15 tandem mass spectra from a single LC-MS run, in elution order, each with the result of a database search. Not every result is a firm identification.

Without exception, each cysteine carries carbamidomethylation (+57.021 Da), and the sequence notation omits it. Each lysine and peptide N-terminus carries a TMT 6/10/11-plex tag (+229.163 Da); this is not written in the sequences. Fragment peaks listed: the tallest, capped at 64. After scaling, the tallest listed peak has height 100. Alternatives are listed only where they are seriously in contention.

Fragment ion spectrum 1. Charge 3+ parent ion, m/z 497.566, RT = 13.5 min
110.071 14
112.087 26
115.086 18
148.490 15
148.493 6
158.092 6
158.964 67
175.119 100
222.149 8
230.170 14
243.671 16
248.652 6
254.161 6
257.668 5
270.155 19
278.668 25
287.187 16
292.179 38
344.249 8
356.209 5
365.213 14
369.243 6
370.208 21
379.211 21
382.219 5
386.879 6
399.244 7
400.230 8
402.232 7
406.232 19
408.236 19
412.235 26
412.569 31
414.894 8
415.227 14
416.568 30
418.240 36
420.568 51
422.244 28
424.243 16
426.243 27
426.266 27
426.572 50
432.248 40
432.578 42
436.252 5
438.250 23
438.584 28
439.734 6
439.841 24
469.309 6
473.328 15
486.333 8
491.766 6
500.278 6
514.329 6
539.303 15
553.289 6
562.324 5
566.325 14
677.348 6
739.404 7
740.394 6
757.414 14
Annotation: y1 175.119; y4 2+ 278.668; b2 2+ 222.149; b3 514.329; b3 2+ 257.668; y1-NH3 158.092; y4-NH3 539.303; y4-NH3 2+ 270.155; b2-NH3 426.266; b4-H3PO4 2+ 292.179; a3 486.333; int PQR 382.219; immonium R-NH3 112.087; intact tag 230.170
Best hit: RGAS(ph)SS(ph)PQRR
How sure: medium, 70%
Runners-up: RGAS(ph)S(ph)SPQRR (very low, 20%); RGASS(ph)S(ph)PQRR (very low, 10%)
These differ only in where the modification sits.
Observed mass: 1489.676 Da

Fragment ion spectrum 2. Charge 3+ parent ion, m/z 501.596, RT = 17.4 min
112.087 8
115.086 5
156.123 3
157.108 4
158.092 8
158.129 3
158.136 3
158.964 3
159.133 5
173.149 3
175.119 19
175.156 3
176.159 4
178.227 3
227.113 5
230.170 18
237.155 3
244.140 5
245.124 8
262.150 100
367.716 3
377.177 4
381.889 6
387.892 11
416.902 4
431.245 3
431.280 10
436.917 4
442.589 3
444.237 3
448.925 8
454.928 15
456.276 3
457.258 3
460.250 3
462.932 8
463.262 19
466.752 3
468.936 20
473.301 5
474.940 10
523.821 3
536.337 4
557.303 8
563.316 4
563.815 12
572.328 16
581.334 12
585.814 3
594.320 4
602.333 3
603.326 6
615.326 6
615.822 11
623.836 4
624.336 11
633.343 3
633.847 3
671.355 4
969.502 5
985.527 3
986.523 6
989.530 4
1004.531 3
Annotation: y1 175.119; y2 262.150; y3 377.177; b2 473.301; b2 2+ 237.155; y1-H2O 157.108; y1-NH3 158.092; y2-H2O 244.140; y2-NH3 245.124; y6-H3PO4 2+ 466.752; b2-NH3 456.276; b6-H3PO4 2+ 572.328; p-H3PO4 3+ 468.936; int KED 602.333; immonium R-NH3 112.087; intact tag 230.170
Best hit: SRS(ph)KEDSR
How sure: high, 98%
Modifications: phosphorylation on S3
Calculated mass: 1501.7656 Da
Matched intensity: 45%
Cleavages seen: 4 of 7
Observed mass: 1501.766 Da

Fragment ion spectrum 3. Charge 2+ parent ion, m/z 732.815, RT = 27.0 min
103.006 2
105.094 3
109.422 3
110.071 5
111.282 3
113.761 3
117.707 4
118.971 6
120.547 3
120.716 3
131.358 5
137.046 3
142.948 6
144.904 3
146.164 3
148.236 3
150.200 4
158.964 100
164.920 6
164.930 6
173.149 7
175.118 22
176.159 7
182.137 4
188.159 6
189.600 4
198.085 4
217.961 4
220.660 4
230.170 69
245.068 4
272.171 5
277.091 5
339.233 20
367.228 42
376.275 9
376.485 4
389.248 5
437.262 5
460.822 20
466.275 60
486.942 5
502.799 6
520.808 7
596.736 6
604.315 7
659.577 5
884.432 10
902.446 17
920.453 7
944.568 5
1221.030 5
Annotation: y1 175.118; y2 272.171; y4 466.275; b1 367.228; a1 339.233; immonium H 110.071; intact tag 230.170
Best hit: HPS(ph)GGSS(ph)PPPR
How sure: medium, 65%
Runners-up: HPSGGS(ph)S(ph)PPPR (very low, 15%); HPS(ph)GGS(ph)SPPPR (very low, 10%)
These differ only in where the modification sits.
Observed mass: 1463.615 Da

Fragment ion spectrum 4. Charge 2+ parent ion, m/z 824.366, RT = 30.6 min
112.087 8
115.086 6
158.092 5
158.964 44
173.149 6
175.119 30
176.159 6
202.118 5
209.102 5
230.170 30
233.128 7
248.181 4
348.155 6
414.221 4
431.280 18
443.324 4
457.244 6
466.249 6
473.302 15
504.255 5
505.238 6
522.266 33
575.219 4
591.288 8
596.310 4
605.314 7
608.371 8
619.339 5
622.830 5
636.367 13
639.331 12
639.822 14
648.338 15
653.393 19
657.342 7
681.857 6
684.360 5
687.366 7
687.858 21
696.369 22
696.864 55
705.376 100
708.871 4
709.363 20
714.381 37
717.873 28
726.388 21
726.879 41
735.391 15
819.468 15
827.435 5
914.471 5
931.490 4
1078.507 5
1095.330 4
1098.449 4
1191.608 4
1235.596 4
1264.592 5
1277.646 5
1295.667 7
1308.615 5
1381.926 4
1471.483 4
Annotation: y1 175.119; y4 522.266; b2 473.302; b3 636.367; y1-NH3 158.092; y4-H2O 504.255; y4-NH3 505.238; y5-H3PO4 591.288; b3-NH3 619.339; b4-H3PO4 705.376; a3 608.371; int PYS 348.155; immonium R-NH3 112.087; intact tag 230.170
Best hit: SRYS(ph)RS(ph)PYSR
How sure: fairly high, 95%
Modifications: phosphorylation on S4 and phosphorylation on S6
Calculated mass: 1646.7170 Da
Matched intensity: 32%
Cleavages seen: 4 of 9
Observed mass: 1646.717 Da

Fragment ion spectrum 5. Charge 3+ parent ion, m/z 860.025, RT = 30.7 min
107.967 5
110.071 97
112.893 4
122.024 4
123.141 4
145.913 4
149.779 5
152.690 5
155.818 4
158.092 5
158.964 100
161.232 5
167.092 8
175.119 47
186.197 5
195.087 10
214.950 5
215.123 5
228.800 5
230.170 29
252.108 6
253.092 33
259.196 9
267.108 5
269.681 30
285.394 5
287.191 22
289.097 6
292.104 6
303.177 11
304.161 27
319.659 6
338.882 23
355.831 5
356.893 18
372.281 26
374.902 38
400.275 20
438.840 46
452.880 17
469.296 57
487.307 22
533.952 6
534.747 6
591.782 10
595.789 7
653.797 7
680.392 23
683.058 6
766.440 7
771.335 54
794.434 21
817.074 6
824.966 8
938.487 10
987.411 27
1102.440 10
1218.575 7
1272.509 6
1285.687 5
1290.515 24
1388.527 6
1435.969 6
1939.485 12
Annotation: y1 175.119; y2 304.161; y6 771.335; y8 987.411; y9 1102.440; y11 1290.515; b1 287.191; b2 400.275; y1-NH3 158.092; y11-H2O 1272.509; y12-NH3 1388.527; b3-H3PO4 469.296; b5-H3PO4 680.392; b6-H3PO4 794.434; b8-H3PO4 938.487; b10-H3PO4 2+ 595.789; a1 259.196; a2 372.281; int GH-CO 167.092; int GH 195.087; int NH 252.108; int HD 253.092; int HE 267.108; immonium H 110.071; intact tag 230.170
Best hit: GLS(ph)PNNSGHDSTDTDSNHEER
How sure: fairly high, 95%
Modifications: phosphorylation on S3
Calculated mass: 2577.0568 Da
Matched intensity: 55%
Cleavages seen: 8 of 20
Observed mass: 2577.053 Da

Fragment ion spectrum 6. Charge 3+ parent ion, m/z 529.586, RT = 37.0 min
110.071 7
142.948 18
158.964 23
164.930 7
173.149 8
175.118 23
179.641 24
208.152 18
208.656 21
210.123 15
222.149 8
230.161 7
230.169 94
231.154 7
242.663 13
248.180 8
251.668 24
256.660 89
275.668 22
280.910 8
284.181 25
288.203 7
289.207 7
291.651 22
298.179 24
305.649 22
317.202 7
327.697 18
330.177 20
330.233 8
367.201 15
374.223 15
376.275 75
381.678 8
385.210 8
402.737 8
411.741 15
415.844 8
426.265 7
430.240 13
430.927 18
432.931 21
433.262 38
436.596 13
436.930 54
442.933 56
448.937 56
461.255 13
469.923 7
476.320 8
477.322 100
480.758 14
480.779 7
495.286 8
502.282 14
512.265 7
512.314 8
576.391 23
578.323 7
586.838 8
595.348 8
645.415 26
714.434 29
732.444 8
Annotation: y1 376.275; y2 477.322; y3 576.391; b2 2+ 222.149; b3 2+ 305.649; y2-H2O 2+ 230.161; y4-H3PO4 645.415; y5-H3PO4 732.444; b2-NH3 426.265; b3-H3PO4 512.314; b3-H3PO4 2+ 256.660; b4-H3PO4 2+ 330.177; intact tag 230.169
Best hit: RGS(ph)M(ox)SS(ph)VTK
How sure: medium, 80%
Runners-up: RGS(ph)M(ox)S(ph)SVTK (very low, 20%)
These differ only in where the modification sits.
Observed mass: 1585.736 Da

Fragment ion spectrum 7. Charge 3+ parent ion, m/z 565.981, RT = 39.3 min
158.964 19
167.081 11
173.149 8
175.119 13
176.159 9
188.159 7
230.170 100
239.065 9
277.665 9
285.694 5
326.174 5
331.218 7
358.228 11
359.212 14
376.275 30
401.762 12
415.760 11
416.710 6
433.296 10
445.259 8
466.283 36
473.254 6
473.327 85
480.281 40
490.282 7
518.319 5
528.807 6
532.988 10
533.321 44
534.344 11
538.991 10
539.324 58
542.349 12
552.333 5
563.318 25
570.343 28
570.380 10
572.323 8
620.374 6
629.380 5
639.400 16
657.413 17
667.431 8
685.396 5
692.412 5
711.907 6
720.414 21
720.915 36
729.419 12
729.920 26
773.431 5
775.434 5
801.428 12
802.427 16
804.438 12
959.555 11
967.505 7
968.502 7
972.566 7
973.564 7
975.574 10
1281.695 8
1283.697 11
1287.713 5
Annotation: y1 376.275; y2 473.327; b1 359.212; b2 473.254; b3 2+ 415.760; b4 959.555; b4 2+ 480.281; b5 2+ 528.807; y3-H3PO4 542.349; y4-H3PO4 639.400; y7-H3PO4 2+ 620.374; b6-H3PO4 2+ 563.318; a1 331.218; a2 445.259; p-H3PO4 3+ 533.321; intact tag 230.170
Best hit: ENKEPS(ph)PK
How sure: high, 99%
Modifications: phosphorylation on S6
Calculated mass: 1694.9213 Da
Matched intensity: 42%
Cleavages seen: 7 of 7
Observed mass: 1694.921 Da

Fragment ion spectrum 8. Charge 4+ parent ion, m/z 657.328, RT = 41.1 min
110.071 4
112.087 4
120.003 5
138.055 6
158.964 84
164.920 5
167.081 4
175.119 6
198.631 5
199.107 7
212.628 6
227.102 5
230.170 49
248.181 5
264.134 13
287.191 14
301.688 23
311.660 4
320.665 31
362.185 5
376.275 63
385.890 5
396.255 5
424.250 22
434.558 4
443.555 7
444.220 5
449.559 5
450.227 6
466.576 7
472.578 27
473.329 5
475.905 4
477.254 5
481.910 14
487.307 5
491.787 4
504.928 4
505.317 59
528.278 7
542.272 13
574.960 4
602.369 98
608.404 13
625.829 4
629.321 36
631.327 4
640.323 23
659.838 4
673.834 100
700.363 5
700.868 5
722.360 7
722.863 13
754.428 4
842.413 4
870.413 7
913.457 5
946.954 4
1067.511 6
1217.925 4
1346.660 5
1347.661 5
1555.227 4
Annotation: y1 376.275; y2 505.317; y3 602.369; y3 2+ 301.688; b1 287.191; b2 424.250; b2 2+ 212.628; b4 640.323; b4 2+ 320.665; b6 870.413; b8 2+ 542.272; y2-H2O 487.307; b4-H2O 2+ 311.660; b5-H2O 2+ 362.185; b11-H3PO4 1346.660; b11-H3PO4 2+ 673.834; b12-H3PO4 2+ 722.360; b16-H3PO4 2+ 913.457; a2 396.255; a6 842.413; int PT 199.107; int PE 227.102; int TEGR 444.220; immonium H 110.071; immonium R-NH3 112.087; intact tag 230.170; b11-H3PO4 M+1 1347.661
Best hit: GHTDTEGRPPS(ph)PPPTSTPEK
How sure: high, 98%
Modifications: phosphorylation on S11
Calculated mass: 2625.2842 Da
Matched intensity: 63%
Cleavages seen: 8 of 19
Observed mass: 2625.283 Da

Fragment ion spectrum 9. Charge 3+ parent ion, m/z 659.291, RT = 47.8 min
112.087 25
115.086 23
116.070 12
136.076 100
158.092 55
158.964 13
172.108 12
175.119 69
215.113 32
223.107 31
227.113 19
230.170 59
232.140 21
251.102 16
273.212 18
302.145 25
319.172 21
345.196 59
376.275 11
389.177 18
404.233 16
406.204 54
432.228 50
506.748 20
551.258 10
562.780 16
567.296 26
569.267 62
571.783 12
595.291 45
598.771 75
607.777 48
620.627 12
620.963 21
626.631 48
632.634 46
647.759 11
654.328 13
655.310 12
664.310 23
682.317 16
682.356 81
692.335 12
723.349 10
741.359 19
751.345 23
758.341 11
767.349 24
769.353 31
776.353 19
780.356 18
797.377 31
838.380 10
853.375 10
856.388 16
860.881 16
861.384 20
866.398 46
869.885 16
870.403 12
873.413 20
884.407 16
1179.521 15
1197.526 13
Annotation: y1 175.119; y2 232.140; y3 319.172; y4 406.204; y5 569.267; y6 682.356; y7 797.377; b1 345.196; b2 432.228; b3 595.291; b4 682.317; b5 769.353; b6 856.388; b7 2+ 506.748; b9 2+ 647.759; y1-NH3 158.092; y2-NH3 215.113; y3-NH3 302.145; y4-NH3 389.177; y5-H2O 551.258; y7-NH3 780.356; y8-H3PO4 866.398; y14-H3PO4 2+ 767.349; b4-H2O 664.310; b5-H2O 751.345; b6-H2O 838.380; b9-H3PO4 2+ 598.771; b10-H3PO4 2+ 655.310; a2 404.233; a3 567.296; a4 654.328; a5 741.359; p-H3PO4 3+ 626.631; int SY-CO 223.107; int SY 251.102; immonium R-NH3 112.087; immonium Y 136.076; intact tag 230.170
Best hit: DSYSSSRS(ph)DLYSSGR
How sure: high, 98%
Modifications: phosphorylation on S8
Calculated mass: 1974.8523 Da
Matched intensity: 74%
Cleavages seen: 14 of 14
Observed mass: 1974.851 Da

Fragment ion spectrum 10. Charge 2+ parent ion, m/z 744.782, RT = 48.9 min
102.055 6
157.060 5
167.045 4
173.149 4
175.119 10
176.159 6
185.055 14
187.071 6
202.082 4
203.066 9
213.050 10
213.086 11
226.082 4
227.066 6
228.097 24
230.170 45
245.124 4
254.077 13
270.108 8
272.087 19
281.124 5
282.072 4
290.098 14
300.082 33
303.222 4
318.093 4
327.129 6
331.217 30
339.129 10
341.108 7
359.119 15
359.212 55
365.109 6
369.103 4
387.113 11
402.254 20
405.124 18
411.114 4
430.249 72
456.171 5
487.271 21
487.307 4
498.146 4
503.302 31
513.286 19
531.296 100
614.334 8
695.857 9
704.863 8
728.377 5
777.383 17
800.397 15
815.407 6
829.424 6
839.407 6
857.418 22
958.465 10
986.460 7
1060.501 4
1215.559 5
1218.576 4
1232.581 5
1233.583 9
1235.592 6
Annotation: b1 359.212; b2 430.249; b3 531.296; b6 800.397; b7 857.418; b8 986.460; y2-H3PO4 203.066; y3-H3PO4 290.098; y4-H3PO4 405.124; b3-H2O 513.286; b7-H2O 839.407; a1 331.217; a2 402.254; a3 503.302; a7 829.424; a8 958.465; int GE 187.071; int PD 213.086; int PDG 270.108; int DSD-H2O 300.082; int DSD 318.093; int PDGG 327.129; int DGGE 359.119; int PDGGE 456.171; immonium E 102.055; intact tag 230.170
Best hit: EATPDGGEDSDS(ph)
How sure: fairly high, 85%
Runners-up: EATPDGGEDS(ph)DS (very low, 15%)
These differ only in where the modification sits.
Modifications: phosphorylation on S12
Calculated mass: 1487.5504 Da
Matched intensity: 66%
Cleavages seen: 6 of 11
Observed mass: 1487.549 Da

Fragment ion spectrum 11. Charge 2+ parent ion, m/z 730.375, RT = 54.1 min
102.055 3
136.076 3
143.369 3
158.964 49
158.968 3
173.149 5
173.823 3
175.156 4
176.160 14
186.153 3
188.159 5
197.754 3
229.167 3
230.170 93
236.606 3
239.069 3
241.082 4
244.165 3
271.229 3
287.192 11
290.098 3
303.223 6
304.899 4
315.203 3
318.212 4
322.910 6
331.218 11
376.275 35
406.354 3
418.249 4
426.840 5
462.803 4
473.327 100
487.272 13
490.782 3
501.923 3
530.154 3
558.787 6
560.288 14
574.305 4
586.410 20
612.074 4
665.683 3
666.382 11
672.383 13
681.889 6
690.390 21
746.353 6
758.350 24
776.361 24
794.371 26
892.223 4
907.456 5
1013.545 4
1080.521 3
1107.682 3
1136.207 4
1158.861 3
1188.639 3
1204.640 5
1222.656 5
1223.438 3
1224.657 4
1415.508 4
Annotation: y1 376.275; y2 473.327; y3 586.410; b1 331.218; b2 418.249; b3-H3PO4 487.272; b4-H3PO4 574.305; b6-H3PO4 776.361; a1 303.223; int SSD 290.098; intact tag 230.170
Best hit: TSS(ph)SSDIPK
How sure: medium, 70%
Runners-up: TSSSS(ph)DIPK (very low, 15%); TSSS(ph)SDIPK (very low, 15%)
These differ only in where the modification sits.
Observed mass: 1458.735 Da

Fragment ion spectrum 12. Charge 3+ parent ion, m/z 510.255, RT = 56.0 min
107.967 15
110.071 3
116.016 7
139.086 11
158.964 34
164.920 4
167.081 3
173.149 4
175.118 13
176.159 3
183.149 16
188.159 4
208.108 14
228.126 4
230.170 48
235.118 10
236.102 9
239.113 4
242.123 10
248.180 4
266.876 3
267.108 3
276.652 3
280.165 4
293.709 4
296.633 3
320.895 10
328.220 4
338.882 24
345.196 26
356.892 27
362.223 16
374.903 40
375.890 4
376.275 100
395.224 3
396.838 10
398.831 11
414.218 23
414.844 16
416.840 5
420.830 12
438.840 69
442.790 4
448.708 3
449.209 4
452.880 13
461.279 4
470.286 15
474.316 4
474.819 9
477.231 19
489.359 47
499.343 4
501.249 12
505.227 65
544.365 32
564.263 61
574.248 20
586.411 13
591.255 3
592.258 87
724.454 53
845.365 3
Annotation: y1 376.275; y2 489.359; y3 586.411; y3 2+ 293.709; b1 345.196; b2 505.227; b3 592.258; y4-H3PO4 2+ 328.220; b3-H2O 574.248; b6-H3PO4 845.365; a2 477.231; a3 564.263; intact tag 230.170
Best hit: DCSPSS(ph)PLK
How sure: fairly high, 95%
Modifications: phosphorylation on S6
Calculated mass: 1527.7410 Da
Matched intensity: 45%
Cleavages seen: 6 of 8
Observed mass: 1527.743 Da

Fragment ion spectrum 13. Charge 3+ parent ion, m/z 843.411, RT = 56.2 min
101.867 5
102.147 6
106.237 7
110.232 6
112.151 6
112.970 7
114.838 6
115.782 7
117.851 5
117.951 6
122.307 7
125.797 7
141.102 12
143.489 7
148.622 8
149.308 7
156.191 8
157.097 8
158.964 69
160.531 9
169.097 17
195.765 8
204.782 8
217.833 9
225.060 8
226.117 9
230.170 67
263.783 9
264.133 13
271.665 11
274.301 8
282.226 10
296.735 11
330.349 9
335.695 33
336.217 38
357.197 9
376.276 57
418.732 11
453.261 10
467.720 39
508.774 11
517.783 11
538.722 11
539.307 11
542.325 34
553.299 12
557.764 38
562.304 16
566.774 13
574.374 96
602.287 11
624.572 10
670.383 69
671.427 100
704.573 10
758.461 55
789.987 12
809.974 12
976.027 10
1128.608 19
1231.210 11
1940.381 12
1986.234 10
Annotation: y1 376.276; y3 574.374; y4 671.427; y4 2+ 336.217; y5 758.461; y9 1128.608; b3-H3PO4 542.325; b3-H3PO4 2+ 271.665; b4-H3PO4 670.383; b4-H3PO4 2+ 335.695; b6-H3PO4 2+ 467.720; b8-H3PO4 2+ 566.774; b9-H3PO4 2+ 602.287; int PA-CO 141.102; int PA 169.097; int QP 226.117; intact tag 230.170
Best hit: RSS(ph)QPS(ph)PTAVPASDSPPTK
How sure: medium, 65%
Runners-up: RS(ph)SQPS(ph)PTAVPASDSPPTK (very low, 30%)
These differ only in where the modification sits.
Observed mass: 2527.211 Da

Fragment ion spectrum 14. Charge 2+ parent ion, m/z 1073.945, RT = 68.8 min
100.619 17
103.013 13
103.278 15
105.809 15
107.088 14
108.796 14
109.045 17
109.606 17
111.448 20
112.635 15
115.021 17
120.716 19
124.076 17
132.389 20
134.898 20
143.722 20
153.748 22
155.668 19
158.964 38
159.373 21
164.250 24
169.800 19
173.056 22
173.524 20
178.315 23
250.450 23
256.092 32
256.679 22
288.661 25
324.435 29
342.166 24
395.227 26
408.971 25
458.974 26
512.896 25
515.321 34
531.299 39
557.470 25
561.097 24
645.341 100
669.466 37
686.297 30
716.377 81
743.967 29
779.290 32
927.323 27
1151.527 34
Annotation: b3 531.299; b4 645.341; b5 716.377; y2-H2O 173.056
Best hit: TAENATSGET(ph)LEENEAGD
How sure: very low, 35%
Runners-up: TAENATS(ph)GETLEENEAGD (very low, 15%); TAENAT(ph)SGETLEENEAGD (very low, 5%)
These differ only in where the modification sits.
Observed mass: 2145.875 Da

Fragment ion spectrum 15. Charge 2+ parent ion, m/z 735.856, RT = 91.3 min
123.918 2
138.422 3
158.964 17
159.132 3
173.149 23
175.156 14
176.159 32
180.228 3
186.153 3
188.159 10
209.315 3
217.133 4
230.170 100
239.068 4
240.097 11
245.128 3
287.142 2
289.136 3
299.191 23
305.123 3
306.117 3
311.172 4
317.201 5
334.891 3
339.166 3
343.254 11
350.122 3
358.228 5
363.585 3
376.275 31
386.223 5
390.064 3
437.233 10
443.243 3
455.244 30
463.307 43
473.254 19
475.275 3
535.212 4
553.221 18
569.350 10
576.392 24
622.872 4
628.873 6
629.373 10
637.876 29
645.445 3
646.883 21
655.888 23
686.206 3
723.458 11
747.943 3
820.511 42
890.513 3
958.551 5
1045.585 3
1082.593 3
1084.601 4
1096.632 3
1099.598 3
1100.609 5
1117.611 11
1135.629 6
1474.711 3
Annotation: y1 376.275; y2 463.307; y3 576.392; y4 723.458; y5 820.511; b1 317.201; b2-H3PO4 386.223; b3-H3PO4 553.221; intact tag 230.170
Best hit: SS(ph)S(ph)PFLSK
How sure: medium, 80%
Runners-up: S(ph)SS(ph)PFLSK (very low, 20%)
These differ only in where the modification sits.
Observed mass: 1469.697 Da

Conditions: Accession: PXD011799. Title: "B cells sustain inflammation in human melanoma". The sample is from Homo sapiens. The study asks how melanoma-secreted factors change tumor-associated and peripheral blood B cells. EBV-immortalized B cells from melanoma patients were cultured in autologous melanoma-conditioned medium or control (mock) medium and profiled by TMT-labelled proteomics and phosphoproteomics alongside RNA-seq. SDS lysis, FASP tryptic digestion, C18 desalting, TMT 10plex labelling, pooling, off-line high-pH reversed-phase fractionation (12 fractions), TiO2 phosphopeptide enrichment; nanoLC-MS/MS on Orbitrap Fusion Lumos. Sample conditions: material: EBV-immortalized B cells (peripheral blood and tumor-associated); extract: TiO2 phosphopeptide enrichment; fraction: 9. Peptides were generated by digestion with trypsin. MS/MS on Orbitrap Fusion Lumos, fragmentation by HCD.